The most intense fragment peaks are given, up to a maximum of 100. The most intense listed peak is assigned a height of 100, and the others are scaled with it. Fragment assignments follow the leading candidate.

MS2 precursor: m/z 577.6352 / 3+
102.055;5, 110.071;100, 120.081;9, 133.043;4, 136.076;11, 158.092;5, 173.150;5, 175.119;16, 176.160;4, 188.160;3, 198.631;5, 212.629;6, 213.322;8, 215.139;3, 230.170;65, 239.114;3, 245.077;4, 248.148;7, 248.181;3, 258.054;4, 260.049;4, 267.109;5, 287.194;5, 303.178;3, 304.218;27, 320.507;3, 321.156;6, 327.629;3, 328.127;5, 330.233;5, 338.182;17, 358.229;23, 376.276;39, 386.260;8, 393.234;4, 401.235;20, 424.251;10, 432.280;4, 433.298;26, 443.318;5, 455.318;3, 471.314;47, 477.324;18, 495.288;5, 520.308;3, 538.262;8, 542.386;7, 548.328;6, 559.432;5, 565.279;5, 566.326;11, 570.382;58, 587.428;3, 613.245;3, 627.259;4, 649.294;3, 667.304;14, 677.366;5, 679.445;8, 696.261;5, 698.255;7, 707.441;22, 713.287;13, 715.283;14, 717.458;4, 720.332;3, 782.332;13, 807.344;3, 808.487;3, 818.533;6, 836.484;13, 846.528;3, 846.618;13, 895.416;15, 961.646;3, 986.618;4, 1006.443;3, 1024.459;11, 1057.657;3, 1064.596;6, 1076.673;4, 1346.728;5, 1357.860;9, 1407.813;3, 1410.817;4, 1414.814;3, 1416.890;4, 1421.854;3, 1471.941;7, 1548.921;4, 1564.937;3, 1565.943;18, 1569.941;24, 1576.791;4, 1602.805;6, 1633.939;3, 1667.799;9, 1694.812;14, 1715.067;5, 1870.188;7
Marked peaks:
175.119 → y1
338.182 → y2
538.262 → y4
667.304 → y5
782.332 → y6
895.416 → y7
1024.459 → y8
358.229 → b1
471.314 → b2
570.382 → b3
707.441 → b4
836.484 → b5
1064.596 → b7
158.092 → y1-NH3
321.156 → y2-NH3
649.294 → y5-H2O
1006.443 → y8-H2O
330.233 → a1
443.318 → a2
542.386 → a3
679.445 → a4
808.487 → a5
239.114 → int. HE-CO
245.077 → int. DE
267.109 → int. HE
102.055 → E immonium
110.071 → H immonium
136.076 → Y immonium
230.170 → tag ion
Sequence: (tmt)-QLVHELDEAEYR
Probability: 99%
Runners-up: none close
Formula: C73[13C]4H120N19[15N]O25
Precursor error: -0.0 ppm
Intensity explained: 50%
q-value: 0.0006
Source protein: Proteasome activator complex subunit 1 (PSME1, Q06323)
Position in protein: 199-210
Order not shown by the fragments: A9-E10

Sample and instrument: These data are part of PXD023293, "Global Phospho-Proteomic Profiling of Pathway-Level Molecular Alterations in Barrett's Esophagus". Organism: Homo sapiens. The sample: material: esophageal biopsy; multiplexed: Barrett's esophagus, paired adjacent normal and non-Barrett's control biopsies. Enzyme used for proteolysis: trypsin. Tandem mass spectra were obtained on Q Exactive HF-X. These are deconvoluted peaks, so an ion of higher charge, the precursor included, can appear at its 1+ m/z.